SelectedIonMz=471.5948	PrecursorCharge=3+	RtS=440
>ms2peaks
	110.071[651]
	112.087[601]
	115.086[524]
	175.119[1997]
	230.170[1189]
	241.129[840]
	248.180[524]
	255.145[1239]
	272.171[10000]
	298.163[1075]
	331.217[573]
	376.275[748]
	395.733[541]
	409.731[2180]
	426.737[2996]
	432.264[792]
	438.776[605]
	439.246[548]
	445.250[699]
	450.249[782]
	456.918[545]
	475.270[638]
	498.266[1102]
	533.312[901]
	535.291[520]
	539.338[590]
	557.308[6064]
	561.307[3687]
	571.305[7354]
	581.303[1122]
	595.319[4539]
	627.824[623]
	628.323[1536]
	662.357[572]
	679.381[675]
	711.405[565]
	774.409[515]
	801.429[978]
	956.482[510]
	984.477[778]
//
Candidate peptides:
* (tmt)-TTETRPPEPR - 99%
Modified residues: a TMT 6/10/11-plex tag on the N-terminus
Molecular formula: C57[13C]4H102N17[15N]O20
Share of listed intensity explained: 66%
Taxon: Chaetomium thermophilum
Observed mass: 1411.763 Da
Residues whose order the peaks leave open: P7-E8
Labelled peaks:
* 112.087 = Imm-R-17
* 175.119 = y1
* 230.170 = tag ion
* 255.145 = y2-17
* 272.171 = y2
* 298.163 = y5^2
* 331.217 = b1
* 409.731 = b5^2
* 426.737 = y7^2
* 432.264 = b2
* 498.266 = y4
* 533.312 = a3
* 561.307 = b3
* 571.305 = b8^2
* 595.319 = y5
* 662.357 = b4
* 801.429 = b5-17

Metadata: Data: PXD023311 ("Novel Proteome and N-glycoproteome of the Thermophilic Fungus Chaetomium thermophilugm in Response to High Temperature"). Taxon: Thermochaetoides thermophila. Experimental condition: strain: CGMCC 3.17990; material: mycelium; medium: CCM medium; time: 3 days growth; temperature: 30, 50 and 55 °C mixed in one TMT set; fraction: 9. Digest: trypsin. Instrument: Q Exactive Plus, HCD.